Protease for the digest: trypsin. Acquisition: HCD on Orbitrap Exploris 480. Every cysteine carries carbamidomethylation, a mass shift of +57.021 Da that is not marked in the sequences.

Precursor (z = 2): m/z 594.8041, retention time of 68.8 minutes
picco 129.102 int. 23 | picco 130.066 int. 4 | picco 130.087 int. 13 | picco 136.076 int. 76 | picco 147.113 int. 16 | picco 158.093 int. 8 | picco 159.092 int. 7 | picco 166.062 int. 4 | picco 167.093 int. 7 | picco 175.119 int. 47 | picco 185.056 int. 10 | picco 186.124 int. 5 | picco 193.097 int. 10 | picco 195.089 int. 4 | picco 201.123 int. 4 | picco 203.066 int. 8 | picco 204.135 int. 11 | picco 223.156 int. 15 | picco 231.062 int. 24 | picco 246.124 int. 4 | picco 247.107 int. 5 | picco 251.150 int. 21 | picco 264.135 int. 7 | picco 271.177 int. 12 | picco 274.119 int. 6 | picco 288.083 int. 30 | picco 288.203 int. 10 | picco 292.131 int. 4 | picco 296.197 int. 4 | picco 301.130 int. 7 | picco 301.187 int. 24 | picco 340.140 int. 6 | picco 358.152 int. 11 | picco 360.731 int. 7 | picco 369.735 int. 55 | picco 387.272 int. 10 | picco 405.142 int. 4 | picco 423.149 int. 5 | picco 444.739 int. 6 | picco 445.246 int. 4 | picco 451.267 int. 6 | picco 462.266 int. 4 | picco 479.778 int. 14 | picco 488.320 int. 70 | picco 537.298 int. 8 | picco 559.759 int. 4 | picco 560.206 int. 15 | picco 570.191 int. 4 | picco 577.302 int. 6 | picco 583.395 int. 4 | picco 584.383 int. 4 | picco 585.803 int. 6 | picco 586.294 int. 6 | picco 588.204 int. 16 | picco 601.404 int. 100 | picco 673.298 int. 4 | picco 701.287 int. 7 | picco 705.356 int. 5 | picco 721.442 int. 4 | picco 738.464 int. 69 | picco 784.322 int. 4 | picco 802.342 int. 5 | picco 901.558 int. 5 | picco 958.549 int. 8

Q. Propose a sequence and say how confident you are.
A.
* DDGYHLTVLR	0.99

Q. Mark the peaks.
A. {"immonium Y": 136.076, "y1-NH3": 158.093, "y1": 175.119, "int(TV)": 201.123, "a2": 203.066, "int(HL-CO)": 223.156, "b2": 231.062, "int(HL)": 251.150, "y2-NH3": 271.177, "b3": 288.083, "y2": 288.203, "int(YH)": 301.130, "int(GYH)": 358.152, "y6-H2O²⁺": 360.731, "y6²⁺": 369.735, "y3": 387.272, "y7²⁺": 451.267, "y8²⁺": 479.778, "y4": 488.320, "b5-H2O": 570.191, "y5-H2O": 583.395, "y5-NH3": 584.383, "precursor-H2O²⁺": 585.803, "precursor-NH3²⁺": 586.294, "b5": 588.204, "y5": 601.404, "a6": 673.298, "b6": 701.287, "y6-NH3": 721.442, "y6": 738.464, "b7-H2O": 784.322, "b7": 802.342, "y8": 958.549}